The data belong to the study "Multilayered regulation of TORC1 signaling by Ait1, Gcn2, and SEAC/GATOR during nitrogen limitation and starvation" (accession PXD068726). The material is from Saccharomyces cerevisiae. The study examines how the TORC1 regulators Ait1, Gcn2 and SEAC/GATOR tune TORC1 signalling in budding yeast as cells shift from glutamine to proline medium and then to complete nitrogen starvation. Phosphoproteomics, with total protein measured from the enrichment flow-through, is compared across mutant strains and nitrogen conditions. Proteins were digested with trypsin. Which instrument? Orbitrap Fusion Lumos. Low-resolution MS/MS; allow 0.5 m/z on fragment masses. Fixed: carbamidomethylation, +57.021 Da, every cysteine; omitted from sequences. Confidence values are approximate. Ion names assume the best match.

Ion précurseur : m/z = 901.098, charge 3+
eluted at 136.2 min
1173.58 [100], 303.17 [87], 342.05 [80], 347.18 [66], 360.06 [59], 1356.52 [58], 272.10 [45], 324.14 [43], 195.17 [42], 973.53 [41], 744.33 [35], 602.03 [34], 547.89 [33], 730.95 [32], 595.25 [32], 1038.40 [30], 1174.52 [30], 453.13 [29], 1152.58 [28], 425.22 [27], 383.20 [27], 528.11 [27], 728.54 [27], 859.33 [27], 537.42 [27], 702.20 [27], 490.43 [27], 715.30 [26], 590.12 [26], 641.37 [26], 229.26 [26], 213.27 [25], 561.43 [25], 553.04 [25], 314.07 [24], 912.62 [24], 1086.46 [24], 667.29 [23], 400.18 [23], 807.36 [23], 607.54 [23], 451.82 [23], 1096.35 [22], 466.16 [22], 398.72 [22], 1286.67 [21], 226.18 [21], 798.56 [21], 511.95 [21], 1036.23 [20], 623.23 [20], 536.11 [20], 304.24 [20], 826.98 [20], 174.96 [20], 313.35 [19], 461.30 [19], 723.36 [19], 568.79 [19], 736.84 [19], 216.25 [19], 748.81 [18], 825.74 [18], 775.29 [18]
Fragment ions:
| m/z | ion |
|---|---|
| 174.96 | y1 +R |
| 272.10 | y2 +P |
| 400.18 | y3 +Q |
| 528.11 | y4 +Q |
| 744.33 | y6 +SE |
| 859.33 | y7 +D |
| 973.53 | y8 +N |
| 1086.46 | y9 +I |
| 1173.58 | y10 +S |
| 807.36 | y14^2 |
| 360.06 | b3 +(+42.01)-STE |
| 602.03 | b5 +IE |
| 383.20 | y3-17 |
| 342.05 | b3-18 |
| 1286.67 | y11 or y23^2 |
| 1174.52 | y10+i |
Candidates, best first:
#1 (+42.01)-STEIEEATNAVNNLSINDSEQQPR	99%
Monoisotopic mass: 2700.2475 Da
Matched intensity: 32%
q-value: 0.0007
Source protein: Conserved protein (SBP1, A6ZSL6)
Observed mass: 2700.272 Da
Residues the ladder does not order: S1-E3, I4-E5, E6-A10, V11-L14, S19-E20